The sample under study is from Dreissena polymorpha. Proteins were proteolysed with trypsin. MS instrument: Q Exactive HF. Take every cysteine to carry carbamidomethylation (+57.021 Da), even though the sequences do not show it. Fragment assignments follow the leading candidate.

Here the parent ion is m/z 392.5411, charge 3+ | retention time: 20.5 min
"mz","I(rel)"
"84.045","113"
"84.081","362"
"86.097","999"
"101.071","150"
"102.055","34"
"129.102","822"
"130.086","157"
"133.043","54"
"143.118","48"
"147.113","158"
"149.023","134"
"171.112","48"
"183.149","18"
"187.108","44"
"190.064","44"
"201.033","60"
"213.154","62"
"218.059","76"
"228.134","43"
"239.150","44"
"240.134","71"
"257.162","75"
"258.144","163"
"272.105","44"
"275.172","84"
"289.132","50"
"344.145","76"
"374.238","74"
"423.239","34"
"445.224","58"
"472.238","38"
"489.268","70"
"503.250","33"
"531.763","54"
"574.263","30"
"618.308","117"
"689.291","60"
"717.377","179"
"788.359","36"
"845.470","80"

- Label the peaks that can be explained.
  y1 147.113; y2 275.172; y3 374.238; y4 489.268; y5 618.308; y6 717.377; y7 845.470; y7(2+) 423.239; y8(2+) 503.250; y9(2+) 531.763; b2 171.112; y1-H2O 129.102; y1-NH3 130.086; y2-H2O 257.162; y2-NH3 258.144; y4-NH3 472.238; a2 143.118; internal GC-CO 190.064; internal GC 218.059; internal VQ 228.134; internal CK 289.132; internal VED 344.145; internal GCKV 445.224; imm. E-H2O 84.045; imm. K-NH3 84.081; imm. L/I 86.097; imm. Q 101.071; imm. E 102.055; imm. C(cam) 133.043

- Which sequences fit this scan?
  LGCKVEDVQK, probability 0.99

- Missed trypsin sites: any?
  Missed sites: 1, after K4.

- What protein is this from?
  Malate dehydrogenase (DPMN_087877, A0A9D4QVX1), residues 171 to 180; it is shared, with other genes numbering 1.